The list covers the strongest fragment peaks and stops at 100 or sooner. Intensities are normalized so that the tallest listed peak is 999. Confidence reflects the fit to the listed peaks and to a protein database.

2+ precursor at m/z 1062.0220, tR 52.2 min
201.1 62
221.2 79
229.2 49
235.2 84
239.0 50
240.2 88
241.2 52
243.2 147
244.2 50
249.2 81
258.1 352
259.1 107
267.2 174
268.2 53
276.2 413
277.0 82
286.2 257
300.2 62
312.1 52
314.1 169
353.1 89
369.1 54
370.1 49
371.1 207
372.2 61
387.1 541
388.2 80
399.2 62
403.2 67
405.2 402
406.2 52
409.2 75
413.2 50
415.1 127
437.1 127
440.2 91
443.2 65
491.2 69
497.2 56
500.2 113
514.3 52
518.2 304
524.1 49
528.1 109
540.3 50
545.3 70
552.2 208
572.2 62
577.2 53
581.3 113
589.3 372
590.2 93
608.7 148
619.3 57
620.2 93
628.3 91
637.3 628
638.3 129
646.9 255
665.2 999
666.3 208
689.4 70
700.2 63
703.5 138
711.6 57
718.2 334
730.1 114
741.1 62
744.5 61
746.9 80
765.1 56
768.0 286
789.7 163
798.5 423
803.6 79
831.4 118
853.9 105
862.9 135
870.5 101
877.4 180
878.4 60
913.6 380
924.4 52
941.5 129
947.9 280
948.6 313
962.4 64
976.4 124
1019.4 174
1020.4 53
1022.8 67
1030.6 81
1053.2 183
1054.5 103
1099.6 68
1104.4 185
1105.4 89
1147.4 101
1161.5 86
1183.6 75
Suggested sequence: LDGIEHPDVQGMIEAIEEK
Reliability: secure, 99%
Alternative assignments: none close
Molecular formula: C91H147N23O33S
Theoretical neutral mass: 2122.0252 Da
Share of listed intensity explained: 55%
Bonds covered: 15 of 18
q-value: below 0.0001
Taxon: Bacillus subtilis
Annotated peaks: a2 = 201.1; b2 = 229.2; a3 = 258.1; y2 = 276.2; b3 = 286.2; a4 = 371.1; b4 = 399.2; y3 = 405.2; y3 13C = 406.2; a5 or y4-18 = 500.2; y4 = 518.2; b5 = 528.1; y5 = 589.3; y5 13C = 590.2; a6 = 637.3; b6 = 665.2; b6 13C = 666.3; b13(2+) = 703.5; y6 = 718.2; y13(2+) = 730.1; b7-18 = 744.5; b14(2+) = 768.0; y14(2+) = 798.5; y7 = 831.4; y15(2+) = 862.9; b8 = 877.4; b8 13C = 878.4; y17(2+) = 947.9; y8 = 962.4; b9 = 976.4; y9 = 1019.4; y9 13C = 1020.4; precursor-18(2+) = 1053.2; b10 = 1104.4; b10 13C = 1105.4; y10 = 1147.4; b11 = 1161.5

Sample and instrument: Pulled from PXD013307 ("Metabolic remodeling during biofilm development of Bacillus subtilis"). Sampled organism(s): Bacillus subtilis subsp. subtilis NCIB 3610 = ATCC 6051 = DSM 10. The sample: strain: NCIB 3610; material: pellicle biofilm cells; time: 32 h. Protease: trypsin. Fragmentation mode: HCD. MS2 resolution: low (0.5 m/z tolerance).